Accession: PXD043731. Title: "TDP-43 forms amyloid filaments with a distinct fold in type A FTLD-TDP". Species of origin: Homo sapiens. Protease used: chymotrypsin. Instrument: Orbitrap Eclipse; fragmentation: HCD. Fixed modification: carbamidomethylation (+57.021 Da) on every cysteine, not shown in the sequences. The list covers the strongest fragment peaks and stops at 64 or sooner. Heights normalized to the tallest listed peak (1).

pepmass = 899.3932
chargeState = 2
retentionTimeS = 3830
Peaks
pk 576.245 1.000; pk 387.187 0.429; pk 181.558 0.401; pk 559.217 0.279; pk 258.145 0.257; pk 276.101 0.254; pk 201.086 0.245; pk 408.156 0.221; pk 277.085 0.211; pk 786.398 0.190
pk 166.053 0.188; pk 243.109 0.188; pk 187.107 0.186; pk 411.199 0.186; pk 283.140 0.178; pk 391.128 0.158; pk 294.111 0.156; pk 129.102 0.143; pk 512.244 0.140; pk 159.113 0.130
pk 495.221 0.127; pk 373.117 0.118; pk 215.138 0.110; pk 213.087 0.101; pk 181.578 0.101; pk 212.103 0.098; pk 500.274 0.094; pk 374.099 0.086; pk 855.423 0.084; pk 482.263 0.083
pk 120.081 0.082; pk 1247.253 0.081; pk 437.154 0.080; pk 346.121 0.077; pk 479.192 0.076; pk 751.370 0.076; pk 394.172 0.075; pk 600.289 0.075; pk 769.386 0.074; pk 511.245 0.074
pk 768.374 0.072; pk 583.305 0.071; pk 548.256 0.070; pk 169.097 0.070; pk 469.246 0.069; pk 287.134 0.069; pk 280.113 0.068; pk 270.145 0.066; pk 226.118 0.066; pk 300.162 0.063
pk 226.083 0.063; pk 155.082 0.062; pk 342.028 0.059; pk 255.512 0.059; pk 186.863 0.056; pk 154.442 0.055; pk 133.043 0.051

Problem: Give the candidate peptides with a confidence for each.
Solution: SVAEITNACFEPANQM(+15.99), 0.99

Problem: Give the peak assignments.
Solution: 576.245: y5, 387.187: b4, 559.217: y5-17, 258.145: b3, 276.101: y2-18, 201.086: int(AE), 408.156: y3, 277.085: y2-17, 786.398: b8, 166.053: y1, 243.109: int(NQ), 187.107: b2, 411.199: int(PANQ), 283.140: int(PAN), 391.128: y3-17, 294.111: y2, 512.244: y5-64, 159.113: a2, 215.138: int(IT), 500.274: b5, 482.263: b5-18, 120.081: Imm-F, 479.192: y4, 583.305: b6-18, 169.097: b2-18, 287.134: int(TNA), 133.043: Imm-C(cam)